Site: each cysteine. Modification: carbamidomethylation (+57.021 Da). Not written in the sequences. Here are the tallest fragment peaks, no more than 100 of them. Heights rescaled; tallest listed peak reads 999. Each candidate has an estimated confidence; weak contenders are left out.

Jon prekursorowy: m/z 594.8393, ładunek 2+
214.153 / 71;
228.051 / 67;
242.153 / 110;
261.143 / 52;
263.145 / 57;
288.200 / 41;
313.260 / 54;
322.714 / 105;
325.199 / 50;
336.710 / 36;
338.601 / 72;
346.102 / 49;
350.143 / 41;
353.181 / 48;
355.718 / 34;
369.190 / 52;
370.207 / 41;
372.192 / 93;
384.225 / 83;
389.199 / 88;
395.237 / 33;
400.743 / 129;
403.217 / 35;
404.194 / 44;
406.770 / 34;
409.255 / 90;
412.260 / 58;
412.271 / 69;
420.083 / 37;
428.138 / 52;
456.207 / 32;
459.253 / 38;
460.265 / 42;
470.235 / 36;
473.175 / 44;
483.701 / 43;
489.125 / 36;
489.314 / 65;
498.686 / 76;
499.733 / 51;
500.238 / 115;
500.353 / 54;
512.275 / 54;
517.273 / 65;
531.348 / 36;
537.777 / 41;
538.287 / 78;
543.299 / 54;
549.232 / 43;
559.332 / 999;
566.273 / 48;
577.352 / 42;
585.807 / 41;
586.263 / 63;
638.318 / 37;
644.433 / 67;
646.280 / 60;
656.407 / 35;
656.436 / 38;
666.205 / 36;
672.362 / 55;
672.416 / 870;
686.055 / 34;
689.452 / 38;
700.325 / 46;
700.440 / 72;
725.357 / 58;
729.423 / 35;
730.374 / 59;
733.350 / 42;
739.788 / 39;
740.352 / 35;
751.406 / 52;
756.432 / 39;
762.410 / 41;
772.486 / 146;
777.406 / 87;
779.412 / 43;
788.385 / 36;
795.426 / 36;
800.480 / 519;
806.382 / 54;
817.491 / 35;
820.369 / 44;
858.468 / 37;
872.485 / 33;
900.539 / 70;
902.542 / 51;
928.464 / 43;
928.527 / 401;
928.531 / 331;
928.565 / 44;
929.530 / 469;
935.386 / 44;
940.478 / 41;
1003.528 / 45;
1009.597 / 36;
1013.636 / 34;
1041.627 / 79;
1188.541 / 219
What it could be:
- RLAAFLQQLE (98%)
Mods: none | Explained intensity: 41% | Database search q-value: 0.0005 | Protein match: Glucose-6-phosphate isomerase (pgi, B8GY92) | Organism: Caulobacter vibrioides | Observed mass: 1187.664 Da | Specificity: one end was not made by the enzyme | Residues whose order the peaks leave open: R1-A4
Matched peaks:
- b5, 559.332
- b6, 672.416
- b7, 800.480
- b8, 928.531
- b7²⁺, 400.743
- y4-NH3, 500.238
- y3, 389.199
- y6, 777.406
- b9, 1041.627
- a8, 900.539
- b4, 412.271
- int. FLQQ, 517.273
- y2, 261.143
- int. LQQ, 370.207
- b6²⁺, 336.710
- b4-NH3, 395.237

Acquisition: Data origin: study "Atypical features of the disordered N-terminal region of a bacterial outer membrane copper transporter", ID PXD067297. Sampled organism(s): Caulobacter vibrioides NA1000. Sample details: strain: NA1000; medium: PYE. Digestion protease: trypsin. MS instrument: timsTOF Pro.